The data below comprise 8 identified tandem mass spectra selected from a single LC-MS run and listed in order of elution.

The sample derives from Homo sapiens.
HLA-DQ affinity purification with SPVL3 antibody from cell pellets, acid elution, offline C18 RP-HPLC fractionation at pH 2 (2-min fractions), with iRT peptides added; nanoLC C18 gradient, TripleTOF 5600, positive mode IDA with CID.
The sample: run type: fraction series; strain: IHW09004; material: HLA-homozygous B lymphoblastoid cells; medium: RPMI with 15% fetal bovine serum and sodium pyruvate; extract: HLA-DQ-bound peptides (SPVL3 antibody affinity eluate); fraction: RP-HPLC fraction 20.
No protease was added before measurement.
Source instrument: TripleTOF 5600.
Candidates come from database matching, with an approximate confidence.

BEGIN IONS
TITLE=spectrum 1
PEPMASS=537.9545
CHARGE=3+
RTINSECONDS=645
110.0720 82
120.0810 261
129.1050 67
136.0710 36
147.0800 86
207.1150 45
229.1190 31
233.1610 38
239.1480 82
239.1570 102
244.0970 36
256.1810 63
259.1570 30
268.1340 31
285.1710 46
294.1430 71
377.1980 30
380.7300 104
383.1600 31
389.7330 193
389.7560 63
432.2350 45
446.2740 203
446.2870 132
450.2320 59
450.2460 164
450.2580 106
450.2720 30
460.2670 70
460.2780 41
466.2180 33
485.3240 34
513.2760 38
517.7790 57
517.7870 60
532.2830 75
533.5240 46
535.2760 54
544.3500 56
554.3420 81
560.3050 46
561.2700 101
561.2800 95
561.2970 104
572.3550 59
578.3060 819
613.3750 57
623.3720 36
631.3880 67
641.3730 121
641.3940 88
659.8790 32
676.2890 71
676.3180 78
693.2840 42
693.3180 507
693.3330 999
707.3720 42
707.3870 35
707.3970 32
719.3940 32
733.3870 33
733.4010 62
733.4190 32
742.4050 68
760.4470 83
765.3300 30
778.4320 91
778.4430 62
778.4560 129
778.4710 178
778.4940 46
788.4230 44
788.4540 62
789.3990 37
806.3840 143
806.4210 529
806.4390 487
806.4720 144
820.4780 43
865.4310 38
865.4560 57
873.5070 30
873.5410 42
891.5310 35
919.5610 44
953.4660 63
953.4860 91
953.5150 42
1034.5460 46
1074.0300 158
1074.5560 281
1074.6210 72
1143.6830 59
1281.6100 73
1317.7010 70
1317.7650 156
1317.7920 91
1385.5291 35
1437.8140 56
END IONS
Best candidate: VRKTSSFLDQRFQ (99%)
Share of listed intensity explained: 46%
Source protein: Endothelin-converting enzyme 1 (ECE1, P42892)
Position in protein: 399-411
Taxon: Homo sapiens
Peak labels: 120.0810 b2-NH3++; 229.1190 internal LD; 239.1480 b2-NH3; 256.1810 b2; 294.1430 y2; 432.2350 y3-H2O; 450.2460 y3; 460.2670 b8++; 485.3240 b4; 513.2760 internal LDQR; 517.7870 b9++; 532.2830 prec-NH3+++; 554.3420 b5-H2O; 561.2800 y4-NH3; 572.3550 b5; 578.3060 y4; 641.3730 b6-H2O; 676.3180 y5-NH3; 693.3330 y5; 733.4010 b12++; 778.4560 a7; 788.4540 b7-H2O; 789.3990 y6-NH3; 806.4210 y6; 806.4390 b7; 953.4860 y7; 1034.5460 b9

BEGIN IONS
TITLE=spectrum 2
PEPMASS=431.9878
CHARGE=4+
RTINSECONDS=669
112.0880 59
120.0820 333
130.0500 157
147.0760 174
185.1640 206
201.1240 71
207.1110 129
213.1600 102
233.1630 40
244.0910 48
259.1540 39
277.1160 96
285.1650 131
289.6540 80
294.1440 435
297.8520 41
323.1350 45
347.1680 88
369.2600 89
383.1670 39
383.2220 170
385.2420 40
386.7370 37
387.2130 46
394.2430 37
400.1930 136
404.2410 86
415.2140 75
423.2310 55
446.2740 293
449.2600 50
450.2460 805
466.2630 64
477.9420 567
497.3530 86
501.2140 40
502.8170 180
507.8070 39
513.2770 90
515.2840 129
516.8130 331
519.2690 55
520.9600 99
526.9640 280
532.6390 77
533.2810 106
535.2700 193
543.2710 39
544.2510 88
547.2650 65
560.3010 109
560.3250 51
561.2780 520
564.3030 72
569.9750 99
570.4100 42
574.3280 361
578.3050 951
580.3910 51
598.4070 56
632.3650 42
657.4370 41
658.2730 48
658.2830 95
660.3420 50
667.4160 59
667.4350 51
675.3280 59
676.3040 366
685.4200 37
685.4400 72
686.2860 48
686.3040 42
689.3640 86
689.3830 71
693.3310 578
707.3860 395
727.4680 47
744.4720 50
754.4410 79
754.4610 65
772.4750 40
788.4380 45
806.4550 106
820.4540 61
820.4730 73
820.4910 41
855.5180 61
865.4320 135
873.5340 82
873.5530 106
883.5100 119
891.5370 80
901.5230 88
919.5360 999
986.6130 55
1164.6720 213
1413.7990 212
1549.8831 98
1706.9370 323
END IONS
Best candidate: LVRKTSSFLDQRFQ (99%)
Share of listed intensity explained: 65%
Source protein: Endothelin-converting enzyme 1 (ECE1, P42892)
Position in protein: 398-411
Taxon: Homo sapiens
Peak labels: 112.0880 Imm-R-NH3; 120.0820 Imm-F; 130.0500 y1-NH3; 147.0760 y1; 185.1640 a2; 213.1600 b2; 244.0910 internal DQ; 277.1160 y2-NH3; 285.1650 internal QR; 289.6540 y4++; 294.1440 y2; 347.1680 y5++; 369.2600 b3; 383.2220 b10+++; 386.7370 b7++; 400.1930 internal DQR; 450.2460 y3; 477.9420 b12+++; 497.3530 b4; 507.8070 b9-H2O++; 513.2770 internal LDQR; 516.8130 b9++; 526.9640 b13+++; 547.2650 internal DQRF; 561.2780 y4-NH3; 570.4100 a5; 574.3280 b10++; 578.3050 y4; 580.3910 b5-H2O; 598.4070 b5; 657.4370 a6; 667.4160 b6-H2O; 675.3280 y5-H2O; 676.3040 y5-NH3; 685.4400 b6; 693.3310 y5; 744.4720 a7; 754.4610 b7-H2O; 772.4750 b7; 891.5370 a8; 901.5230 b8-H2O; 919.5360 b8; 1413.7990 b12-H2O

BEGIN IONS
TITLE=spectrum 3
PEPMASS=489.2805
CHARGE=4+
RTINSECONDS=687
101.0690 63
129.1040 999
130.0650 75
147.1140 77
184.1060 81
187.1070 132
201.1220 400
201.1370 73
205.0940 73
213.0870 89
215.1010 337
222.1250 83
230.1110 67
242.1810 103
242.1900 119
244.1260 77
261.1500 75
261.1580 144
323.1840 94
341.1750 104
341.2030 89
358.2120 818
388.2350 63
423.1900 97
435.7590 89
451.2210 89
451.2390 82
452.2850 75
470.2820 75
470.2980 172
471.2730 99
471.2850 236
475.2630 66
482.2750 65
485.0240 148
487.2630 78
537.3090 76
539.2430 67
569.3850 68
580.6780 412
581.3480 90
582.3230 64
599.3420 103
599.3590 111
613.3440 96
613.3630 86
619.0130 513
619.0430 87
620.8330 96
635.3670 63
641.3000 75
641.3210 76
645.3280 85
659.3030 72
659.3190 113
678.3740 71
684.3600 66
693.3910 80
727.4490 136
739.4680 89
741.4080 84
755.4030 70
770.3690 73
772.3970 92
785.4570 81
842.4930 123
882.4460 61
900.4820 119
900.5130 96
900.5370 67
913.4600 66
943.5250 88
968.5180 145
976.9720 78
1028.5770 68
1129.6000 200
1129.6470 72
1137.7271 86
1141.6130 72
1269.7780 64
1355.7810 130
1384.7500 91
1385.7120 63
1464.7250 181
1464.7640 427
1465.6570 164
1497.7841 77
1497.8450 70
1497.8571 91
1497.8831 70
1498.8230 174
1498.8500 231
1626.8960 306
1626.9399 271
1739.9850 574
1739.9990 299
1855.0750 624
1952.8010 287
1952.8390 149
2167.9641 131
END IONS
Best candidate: VDIKLKQWTDKQLPNK (99%)
Share of listed intensity explained: 44%
Source protein: Dynamin-like GTPase OPA1, mitochondrial (OPA1, O60313)
Position in protein: 653-668
Taxon: Homo sapiens
Peak labels: 129.1040 y1-H2O; 147.1140 y1; 187.1070 a2; 215.1010 b2; 244.1260 y2-NH3; 261.1580 y2; 358.2120 y3; 435.7590 y14++++; 470.2980 internal DIKL; 471.2850 y4; 485.0240 prec-NH3++++; 580.6780 y14+++; 582.3230 y5-NH3; 599.3590 y5; 619.0130 y15+++; 693.3910 y11++; 727.4490 y6; 741.4080 y12-NH3++; 943.5250 y8; 1129.6000 y9; 1355.7810 b11; 1498.8500 y12; 1626.9399 y13; 1739.9990 y14; 1855.0750 y15

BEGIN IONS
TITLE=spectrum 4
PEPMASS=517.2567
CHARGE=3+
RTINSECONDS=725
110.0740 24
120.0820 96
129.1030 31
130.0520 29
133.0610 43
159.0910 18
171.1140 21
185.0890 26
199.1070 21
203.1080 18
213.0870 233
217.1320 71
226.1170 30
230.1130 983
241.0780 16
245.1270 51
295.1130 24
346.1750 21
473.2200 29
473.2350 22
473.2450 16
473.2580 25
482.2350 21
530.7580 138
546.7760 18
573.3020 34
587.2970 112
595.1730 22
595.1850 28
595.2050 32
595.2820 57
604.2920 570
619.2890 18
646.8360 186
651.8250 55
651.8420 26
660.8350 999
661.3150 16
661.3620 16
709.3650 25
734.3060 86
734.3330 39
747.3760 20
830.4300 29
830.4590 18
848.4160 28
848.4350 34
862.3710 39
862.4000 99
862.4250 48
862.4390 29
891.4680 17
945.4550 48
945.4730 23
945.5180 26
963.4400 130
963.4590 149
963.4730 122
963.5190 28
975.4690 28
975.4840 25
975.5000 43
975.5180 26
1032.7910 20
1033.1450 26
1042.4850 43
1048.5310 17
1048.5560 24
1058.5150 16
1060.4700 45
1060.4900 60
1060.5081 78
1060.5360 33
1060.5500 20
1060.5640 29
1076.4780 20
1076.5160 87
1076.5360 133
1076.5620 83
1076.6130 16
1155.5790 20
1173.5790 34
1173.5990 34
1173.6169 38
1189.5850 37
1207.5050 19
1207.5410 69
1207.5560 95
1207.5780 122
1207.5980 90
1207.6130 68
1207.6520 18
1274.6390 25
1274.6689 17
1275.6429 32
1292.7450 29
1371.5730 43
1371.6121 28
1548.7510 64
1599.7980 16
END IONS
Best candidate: FPTKERAFDDIPN (98%)
Share of listed intensity explained: 50%
Source protein: Carbohydrate sulfotransferase 12 (CHST12, Q9NRB3)
Position in protein: 139-151
Taxon: Homo sapiens
Peak labels: 120.0820 Imm-F; 133.0610 y1; 171.1140 internal PT-CO; 199.1070 internal PT; 213.0870 y2-NH3; 217.1320 a2; 230.1130 y2; 245.1270 b2; 346.1750 b3; 546.7760 b9++; 595.2820 b10-H2O++; 604.2920 b10++; 651.8250 b11-H2O++; 660.8350 b11++; 709.3650 b12++; 830.4590 b7; 1076.5160 y9; 1189.5850 b10-H2O; 1207.5780 b10

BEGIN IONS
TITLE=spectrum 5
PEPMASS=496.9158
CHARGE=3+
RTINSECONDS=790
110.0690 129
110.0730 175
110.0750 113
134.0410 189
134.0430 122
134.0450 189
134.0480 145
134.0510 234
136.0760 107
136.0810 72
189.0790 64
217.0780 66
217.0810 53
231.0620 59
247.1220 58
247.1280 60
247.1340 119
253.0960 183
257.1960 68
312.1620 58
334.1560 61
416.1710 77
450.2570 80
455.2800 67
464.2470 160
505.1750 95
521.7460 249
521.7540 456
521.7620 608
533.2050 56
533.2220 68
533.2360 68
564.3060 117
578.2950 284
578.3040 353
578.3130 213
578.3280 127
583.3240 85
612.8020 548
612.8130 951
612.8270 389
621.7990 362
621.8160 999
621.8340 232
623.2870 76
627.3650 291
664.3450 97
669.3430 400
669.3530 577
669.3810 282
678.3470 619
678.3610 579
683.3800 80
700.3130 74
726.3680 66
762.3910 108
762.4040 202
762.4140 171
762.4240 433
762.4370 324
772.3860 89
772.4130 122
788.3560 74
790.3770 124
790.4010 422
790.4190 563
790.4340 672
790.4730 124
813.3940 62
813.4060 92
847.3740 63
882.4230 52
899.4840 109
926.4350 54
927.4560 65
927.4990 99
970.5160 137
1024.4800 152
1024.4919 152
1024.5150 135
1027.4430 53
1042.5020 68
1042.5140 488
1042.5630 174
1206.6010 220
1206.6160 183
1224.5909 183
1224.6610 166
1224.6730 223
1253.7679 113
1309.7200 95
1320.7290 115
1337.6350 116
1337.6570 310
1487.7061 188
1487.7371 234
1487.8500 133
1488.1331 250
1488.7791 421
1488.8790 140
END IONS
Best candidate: QRGLTAYHDISLD (99%)
Share of listed intensity explained: 31%
Source protein: Integral membrane protein 2C (ITM2C, Q9NQX7)
Position in protein: 149-161
Taxon: Homo sapiens
Peak labels: 110.0730 Imm-H; 134.0450 y1; 136.0760 Imm-Y; 247.1280 y2; 334.1560 y3; 455.2800 b4; 464.2470 b8++; 521.7540 b9++; 578.2950 b10++; 612.8130 b11-H2O++; 621.8160 b11++; 627.3650 b6; 669.3530 b12-H2O++; 678.3610 b12++; 762.4240 a7; 772.4130 b7-H2O; 790.4190 b7; 1024.4919 b9-H2O; 1042.5020 b9; 1224.5909 b11-H2O

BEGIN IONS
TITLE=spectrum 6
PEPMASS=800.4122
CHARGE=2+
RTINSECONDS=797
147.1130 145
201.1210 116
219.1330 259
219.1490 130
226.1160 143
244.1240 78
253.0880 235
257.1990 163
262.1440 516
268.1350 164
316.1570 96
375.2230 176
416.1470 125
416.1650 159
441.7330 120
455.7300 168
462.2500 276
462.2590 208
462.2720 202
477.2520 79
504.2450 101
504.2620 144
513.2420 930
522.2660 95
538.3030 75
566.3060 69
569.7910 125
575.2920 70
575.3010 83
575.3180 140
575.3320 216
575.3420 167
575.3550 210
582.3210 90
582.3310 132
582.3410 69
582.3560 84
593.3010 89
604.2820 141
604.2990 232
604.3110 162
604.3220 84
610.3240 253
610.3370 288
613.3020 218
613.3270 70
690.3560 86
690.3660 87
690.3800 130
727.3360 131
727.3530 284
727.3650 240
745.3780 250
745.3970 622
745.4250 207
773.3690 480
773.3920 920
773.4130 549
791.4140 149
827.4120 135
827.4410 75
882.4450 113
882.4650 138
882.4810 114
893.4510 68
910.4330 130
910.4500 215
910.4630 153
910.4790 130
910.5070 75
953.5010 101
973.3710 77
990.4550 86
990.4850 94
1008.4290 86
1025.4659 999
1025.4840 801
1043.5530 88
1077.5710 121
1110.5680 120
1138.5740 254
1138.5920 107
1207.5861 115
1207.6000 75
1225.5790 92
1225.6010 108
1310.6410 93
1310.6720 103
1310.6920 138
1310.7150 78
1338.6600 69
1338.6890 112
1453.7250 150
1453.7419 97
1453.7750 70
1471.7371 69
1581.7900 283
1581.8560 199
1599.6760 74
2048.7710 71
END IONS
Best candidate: [Gln->pyro-Glu]-QRGLTAYHDISLDK (99%)
Share of listed intensity explained: 44%
Source protein: Integral membrane protein 2C (ITM2C, Q9NQX7)
Position in protein: 149-162
Taxon: Homo sapiens
Peak labels: 147.1130 y1; 262.1440 y2; 375.2230 y3; 455.7300 b8++; 462.2590 y4; 504.2450 b9-H2O++; 513.2420 b9++; 522.2660 b5-NH3; 569.7910 b10++; 575.3420 y5; 582.3410 a6; 593.3010 b6-NH3; 604.2990 b11-H2O++; 610.3370 b6; 613.3020 b11++; 690.3660 y6; 727.3530 b13++; 745.3970 a7; 773.3920 b7; 791.4140 prec-H2O++; 827.4120 y7; 882.4650 a8; 910.4500 b8; 990.4850 y8; 1025.4840 b9; 1110.5680 a10; 1138.5740 b10; 1207.5861 b11-H2O; 1225.6010 b11; 1310.6920 a12; 1338.6890 b12; 1453.7250 b13; 1471.7371 y13-NH3

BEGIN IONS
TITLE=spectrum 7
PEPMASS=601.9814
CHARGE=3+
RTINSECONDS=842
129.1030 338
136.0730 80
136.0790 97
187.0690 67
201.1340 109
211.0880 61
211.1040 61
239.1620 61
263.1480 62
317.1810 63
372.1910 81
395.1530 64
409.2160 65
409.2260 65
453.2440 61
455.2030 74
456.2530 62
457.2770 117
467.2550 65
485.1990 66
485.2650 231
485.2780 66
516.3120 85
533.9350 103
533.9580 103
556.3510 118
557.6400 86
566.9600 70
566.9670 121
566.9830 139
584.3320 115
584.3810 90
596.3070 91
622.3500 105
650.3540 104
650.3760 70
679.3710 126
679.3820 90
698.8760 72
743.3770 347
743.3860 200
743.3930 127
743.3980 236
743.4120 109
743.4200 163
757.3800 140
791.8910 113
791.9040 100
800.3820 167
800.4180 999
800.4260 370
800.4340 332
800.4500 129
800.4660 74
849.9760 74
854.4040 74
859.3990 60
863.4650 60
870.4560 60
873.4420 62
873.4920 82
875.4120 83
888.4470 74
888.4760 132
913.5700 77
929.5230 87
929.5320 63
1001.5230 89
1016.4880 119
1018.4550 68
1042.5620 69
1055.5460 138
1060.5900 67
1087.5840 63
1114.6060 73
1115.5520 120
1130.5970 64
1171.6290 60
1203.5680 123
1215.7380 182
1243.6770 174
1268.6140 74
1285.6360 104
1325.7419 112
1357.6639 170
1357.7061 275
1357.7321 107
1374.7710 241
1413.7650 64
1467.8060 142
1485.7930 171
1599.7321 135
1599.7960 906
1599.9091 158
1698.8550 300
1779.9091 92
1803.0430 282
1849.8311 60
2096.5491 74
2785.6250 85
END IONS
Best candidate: GEKGLVQFRDLNQNVS (99%)
Share of listed intensity explained: 31%
Source protein: V-type proton ATPase 116 kDa subunit a 2 (ATP6V0A2, Q9Y487)
Position in protein: 30-45
Taxon: Homo sapiens
Peak labels: 187.0690 b2; 372.1910 b4; 457.2770 a5; 467.2550 b5-H2O; 485.2780 b5; 556.3510 a6; 584.3320 b6; 596.3070 prec-NH3+++; 622.3500 b11++; 679.3710 b12++; 743.3930 b13++; 791.9040 b14-NH3++; 800.4180 b14++; 800.4340 y14-H2O++; 1130.5970 b10; 1203.5680 y10-NH3; 1243.6770 b11; 1357.7321 b12; 1485.7930 b13; 1599.7960 b14

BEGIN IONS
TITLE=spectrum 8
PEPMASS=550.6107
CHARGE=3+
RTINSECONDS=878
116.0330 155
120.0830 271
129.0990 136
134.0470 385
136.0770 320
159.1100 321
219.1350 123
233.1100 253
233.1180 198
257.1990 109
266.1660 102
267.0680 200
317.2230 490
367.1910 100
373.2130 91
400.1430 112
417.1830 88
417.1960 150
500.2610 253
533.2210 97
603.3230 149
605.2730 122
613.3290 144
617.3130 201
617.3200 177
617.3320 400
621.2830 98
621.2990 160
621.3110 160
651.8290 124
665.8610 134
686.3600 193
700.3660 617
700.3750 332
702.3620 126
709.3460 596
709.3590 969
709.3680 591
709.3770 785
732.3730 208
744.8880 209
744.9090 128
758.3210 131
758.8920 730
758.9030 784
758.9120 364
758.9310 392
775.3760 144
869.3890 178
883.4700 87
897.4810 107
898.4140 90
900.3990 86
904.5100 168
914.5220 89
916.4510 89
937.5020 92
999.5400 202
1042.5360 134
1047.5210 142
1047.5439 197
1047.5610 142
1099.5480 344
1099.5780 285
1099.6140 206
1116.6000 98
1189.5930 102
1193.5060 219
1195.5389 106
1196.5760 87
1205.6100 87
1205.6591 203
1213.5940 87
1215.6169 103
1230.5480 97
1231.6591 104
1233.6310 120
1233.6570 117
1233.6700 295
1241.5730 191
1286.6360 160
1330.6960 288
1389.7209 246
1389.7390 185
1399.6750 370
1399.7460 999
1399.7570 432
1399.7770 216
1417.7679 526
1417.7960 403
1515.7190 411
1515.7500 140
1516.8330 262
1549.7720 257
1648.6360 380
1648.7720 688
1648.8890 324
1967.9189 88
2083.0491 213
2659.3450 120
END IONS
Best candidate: SVDYRHKFSLPSVD (99%)
Share of listed intensity explained: 22%
Source protein: Cytokine receptor common subunit gamma (IL2RG, P31785)
Position in protein: 201-214
Taxon: Homo sapiens
Peak labels: 116.0330 y1-H2O; 120.0830 Imm-F; 134.0470 y1; 136.0770 Imm-Y; 159.1100 a2; 233.1100 y2; 417.1960 y4; 500.2610 internal HKFS; 617.3130 y6; 617.3200 b10++; 621.2990 b5; 665.8610 b11++; 700.3660 b12-H2O++; 709.3680 b12++; 732.3730 y12++; 758.9030 b13++; 1215.6169 b10-H2O; 1233.6310 b10; 1330.6960 b11